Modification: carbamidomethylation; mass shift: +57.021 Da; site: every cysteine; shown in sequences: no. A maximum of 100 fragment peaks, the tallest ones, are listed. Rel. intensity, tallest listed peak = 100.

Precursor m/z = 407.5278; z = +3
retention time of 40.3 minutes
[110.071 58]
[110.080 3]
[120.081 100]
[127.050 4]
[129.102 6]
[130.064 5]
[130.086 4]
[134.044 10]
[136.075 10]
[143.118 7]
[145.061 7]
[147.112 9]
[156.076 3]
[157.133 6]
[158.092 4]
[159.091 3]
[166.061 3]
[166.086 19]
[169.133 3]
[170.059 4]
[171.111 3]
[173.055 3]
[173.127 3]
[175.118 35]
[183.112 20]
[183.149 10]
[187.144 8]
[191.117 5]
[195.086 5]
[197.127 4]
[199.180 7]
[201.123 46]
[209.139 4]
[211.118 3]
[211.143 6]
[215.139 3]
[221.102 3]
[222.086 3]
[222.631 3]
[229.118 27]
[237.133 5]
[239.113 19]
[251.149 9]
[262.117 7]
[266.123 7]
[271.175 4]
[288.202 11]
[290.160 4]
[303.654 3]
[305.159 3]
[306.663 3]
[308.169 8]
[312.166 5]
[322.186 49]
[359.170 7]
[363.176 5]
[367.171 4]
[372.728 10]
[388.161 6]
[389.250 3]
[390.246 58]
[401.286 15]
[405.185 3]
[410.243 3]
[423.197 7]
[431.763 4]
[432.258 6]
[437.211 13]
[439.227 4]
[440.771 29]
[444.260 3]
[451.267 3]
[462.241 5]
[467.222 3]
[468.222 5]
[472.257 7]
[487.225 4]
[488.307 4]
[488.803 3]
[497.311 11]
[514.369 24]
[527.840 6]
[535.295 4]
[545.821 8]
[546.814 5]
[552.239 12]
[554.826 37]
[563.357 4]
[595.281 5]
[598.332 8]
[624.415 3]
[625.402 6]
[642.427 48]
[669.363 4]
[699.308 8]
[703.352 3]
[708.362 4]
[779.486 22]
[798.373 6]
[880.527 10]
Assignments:
m/z 175.118: y1 +R
m/z 322.186: y2 +F
m/z 437.211: y3 +D
m/z 552.239: y4 +D
m/z 699.308: y5 +F
m/z 798.373: y6 +V
m/z 468.222: y7++ +H
m/z 173.055: b2 +DG
m/z 423.197: b4 +LH
m/z 158.092: y1-NH3
m/z 305.159: y2-NH3
m/z 405.185: b4-H2O
m/z 145.061: a2
m/z 308.169: int(GLH)
m/z 110.071: imm(H)
m/z 120.081: imm(F)
Candidates:
* DGLHVFDDFR	0.99
Chemical formula: C55H77N15O17 | Monoisotopic mass: 1219.5622 Da | Precursor error: -0.5 ppm | Intensity explained: 31% | Bond coverage: 8 of 9 | Neutral mass: 1219.562 Da | Order not fixed by the main ion series: D1-G2

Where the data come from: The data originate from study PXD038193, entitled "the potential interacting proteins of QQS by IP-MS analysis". Species of origin: Arabidopsis thaliana. The sample: material: anthers; time: flower stage 12-15; genotype: QQS overexpression (35S:QQS-Flag); extract: anti-FLAG immunoprecipitation. Protease: trypsin. Mass spectrometer LTQ, fragmentation HCD.